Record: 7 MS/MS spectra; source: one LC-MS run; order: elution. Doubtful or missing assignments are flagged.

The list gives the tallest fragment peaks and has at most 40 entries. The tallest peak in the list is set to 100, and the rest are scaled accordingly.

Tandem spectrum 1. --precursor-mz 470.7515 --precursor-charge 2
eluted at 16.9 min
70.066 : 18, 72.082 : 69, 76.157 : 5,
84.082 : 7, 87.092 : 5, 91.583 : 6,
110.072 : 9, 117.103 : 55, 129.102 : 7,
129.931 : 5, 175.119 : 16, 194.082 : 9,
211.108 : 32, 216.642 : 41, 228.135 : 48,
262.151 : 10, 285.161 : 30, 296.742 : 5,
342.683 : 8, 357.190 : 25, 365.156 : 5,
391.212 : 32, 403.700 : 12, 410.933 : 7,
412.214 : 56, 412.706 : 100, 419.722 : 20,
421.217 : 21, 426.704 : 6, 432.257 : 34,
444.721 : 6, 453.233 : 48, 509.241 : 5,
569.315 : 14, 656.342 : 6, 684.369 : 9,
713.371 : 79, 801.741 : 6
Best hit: VQGSHGLSR
Chance of being right: 99%
Next best: none in contention
Mods: none; Organism: Mus musculus
Fragment assignments: 175.119 -> y1, 262.151 -> y2, 432.257 -> y4, 569.315 -> y5, 285.161 -> y5^2, 656.342 -> y6, 713.371 -> y7, 357.190 -> y7^2, 421.217 -> y8^2, 228.135 -> b2, 412.214 -> y8-18^2, 412.706 -> y8-17^2, 211.108 -> b2-17, 72.082 -> immonium V, 110.072 -> immonium H

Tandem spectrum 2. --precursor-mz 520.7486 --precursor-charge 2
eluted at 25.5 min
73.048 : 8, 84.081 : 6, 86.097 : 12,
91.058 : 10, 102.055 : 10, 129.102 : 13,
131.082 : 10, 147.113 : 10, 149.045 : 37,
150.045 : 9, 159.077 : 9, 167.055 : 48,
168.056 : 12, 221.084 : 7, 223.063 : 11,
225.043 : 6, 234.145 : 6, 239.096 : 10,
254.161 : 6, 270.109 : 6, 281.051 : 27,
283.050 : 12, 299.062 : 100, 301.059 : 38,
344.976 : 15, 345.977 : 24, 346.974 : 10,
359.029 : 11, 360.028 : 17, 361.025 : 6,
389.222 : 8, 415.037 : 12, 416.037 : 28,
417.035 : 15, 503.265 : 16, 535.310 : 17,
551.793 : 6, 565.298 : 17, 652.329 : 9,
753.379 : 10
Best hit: ASETSPSFSK
Chance of being right: 90%
Next best: none in contention
Mods: none; Organism: Mus musculus
Fragment assignments: 147.113 -> y1, 234.145 -> y2, 565.298 -> y5, 652.329 -> y6, 753.379 -> y7, 159.077 -> b2, 129.102 -> y1-18, 270.109 -> b3-18, 131.082 -> a2, 84.081 -> immonium K-17, 102.055 -> immonium E

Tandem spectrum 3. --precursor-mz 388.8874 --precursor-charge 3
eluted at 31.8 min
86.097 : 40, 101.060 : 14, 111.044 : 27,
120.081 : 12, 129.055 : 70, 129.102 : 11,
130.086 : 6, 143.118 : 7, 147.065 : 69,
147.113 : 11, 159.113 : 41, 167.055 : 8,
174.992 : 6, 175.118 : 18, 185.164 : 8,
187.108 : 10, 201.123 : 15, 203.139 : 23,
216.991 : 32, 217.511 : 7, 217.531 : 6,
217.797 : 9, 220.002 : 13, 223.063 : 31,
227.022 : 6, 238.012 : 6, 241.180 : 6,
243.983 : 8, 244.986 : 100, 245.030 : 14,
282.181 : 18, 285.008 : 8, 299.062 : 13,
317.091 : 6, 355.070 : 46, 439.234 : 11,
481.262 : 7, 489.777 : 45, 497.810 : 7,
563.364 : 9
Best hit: SVFRSVQVSR
Chance of being right: 60%
Next best: other (confidence 40%)
Fragment assignments: 175.118 -> y1, 489.777 -> y8^2, 187.108 -> b2, 481.262 -> y8-17^2, 159.113 -> a2, 120.081 -> immonium F

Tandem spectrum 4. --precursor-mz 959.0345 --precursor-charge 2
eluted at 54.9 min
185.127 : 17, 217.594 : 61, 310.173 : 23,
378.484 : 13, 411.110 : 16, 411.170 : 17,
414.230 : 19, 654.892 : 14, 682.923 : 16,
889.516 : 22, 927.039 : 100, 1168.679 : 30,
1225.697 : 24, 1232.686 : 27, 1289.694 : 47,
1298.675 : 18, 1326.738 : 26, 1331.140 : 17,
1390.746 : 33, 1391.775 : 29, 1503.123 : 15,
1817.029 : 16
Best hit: LATQLTGPVM(ox)PIRNVYK
Chance of being right: 90%
Next best: none in contention
Mods: oxidation on M10; Organism: Mus musculus
Fragment assignments: 310.173 -> y2, 889.516 -> y7, 1232.686 -> y10, 1289.694 -> y11, 1390.746 -> y12, 185.127 -> b2, 414.230 -> b4, 1168.679 -> y10-64, 1225.697 -> y11-64, 1326.738 -> y12-64

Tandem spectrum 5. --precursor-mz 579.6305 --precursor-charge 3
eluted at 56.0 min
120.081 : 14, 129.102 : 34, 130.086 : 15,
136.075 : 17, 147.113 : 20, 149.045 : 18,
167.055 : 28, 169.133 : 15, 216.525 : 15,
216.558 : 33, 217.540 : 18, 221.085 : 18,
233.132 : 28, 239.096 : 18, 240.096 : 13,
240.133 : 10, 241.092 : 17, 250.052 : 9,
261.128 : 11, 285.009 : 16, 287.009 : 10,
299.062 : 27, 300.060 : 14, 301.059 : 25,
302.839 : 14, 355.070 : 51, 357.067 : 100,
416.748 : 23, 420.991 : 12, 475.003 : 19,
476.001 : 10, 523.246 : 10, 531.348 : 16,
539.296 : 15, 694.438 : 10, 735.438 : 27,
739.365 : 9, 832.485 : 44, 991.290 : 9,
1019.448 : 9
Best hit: M(ox)LEEKEEPGFLTGLK
Chance of being right: 90%
Next best: none in contention
Mods: oxidation on M1; Organism: Mus musculus
Fragment assignments: 147.113 -> y1, 531.348 -> y5, 735.438 -> y7, 832.485 -> y8, 416.748 -> y8^2, 261.128 -> b2, 129.102 -> y1-18, 130.086 -> y1-17, 233.132 -> a2, 120.081 -> immonium F

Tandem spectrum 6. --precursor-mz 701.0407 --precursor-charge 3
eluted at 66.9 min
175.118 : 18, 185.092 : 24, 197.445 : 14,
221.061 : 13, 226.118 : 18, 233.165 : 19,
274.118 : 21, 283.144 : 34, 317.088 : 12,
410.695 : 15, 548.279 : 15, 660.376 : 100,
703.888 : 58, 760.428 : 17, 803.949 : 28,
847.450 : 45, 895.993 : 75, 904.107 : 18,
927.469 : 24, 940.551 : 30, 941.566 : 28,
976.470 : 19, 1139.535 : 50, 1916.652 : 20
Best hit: YFPSSLSPVTPSEALPRPR
Chance of being right: 90%
Next best: none in contention
Mods: none; Organism: Mus musculus
Fragment assignments: 175.118 -> y1, 660.376 -> y12^2, 703.888 -> y13^2, 760.428 -> y14^2, 803.949 -> y15^2, 847.450 -> y16^2, 895.993 -> y17^2, 283.144 -> a2, 185.092 -> internal PS

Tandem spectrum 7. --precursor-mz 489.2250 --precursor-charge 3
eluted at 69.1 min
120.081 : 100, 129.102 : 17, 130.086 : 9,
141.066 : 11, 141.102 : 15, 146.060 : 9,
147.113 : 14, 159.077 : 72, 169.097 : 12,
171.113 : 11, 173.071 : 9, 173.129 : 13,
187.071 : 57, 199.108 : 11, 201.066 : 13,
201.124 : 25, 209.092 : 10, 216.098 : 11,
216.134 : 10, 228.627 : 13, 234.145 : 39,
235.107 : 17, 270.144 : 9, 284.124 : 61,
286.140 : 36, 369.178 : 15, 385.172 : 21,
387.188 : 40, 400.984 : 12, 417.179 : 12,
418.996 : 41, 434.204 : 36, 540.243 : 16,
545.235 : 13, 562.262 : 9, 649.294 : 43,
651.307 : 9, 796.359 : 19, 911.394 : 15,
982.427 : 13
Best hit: TPTPSDLYCTDPR
Chance of being right: 65%
Next best: SAVEEMEAEEAAAK at M+1 (confidence 10%); other (confidence 25%)
The evidence is split between these peptides.
Fragment assignments, assuming the first: 434.204 -> y7^2, 982.427 -> y8, 199.108 -> b2, 171.113 -> a2

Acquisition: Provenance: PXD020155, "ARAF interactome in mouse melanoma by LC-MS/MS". The material is from Mus musculus. Sample conditions: strain: NRAS-mutated mouse melanoma cells; material: cultured melanoma cells; medium: HAM F-12 with 10% fetal bovine serum; extract: anti-ARAF immunoprecipitation, on-bead tryptic digest. Digestion of the proteins employed trypsin. Instrument: Q Exactive HF-X (fragmentation by HCD).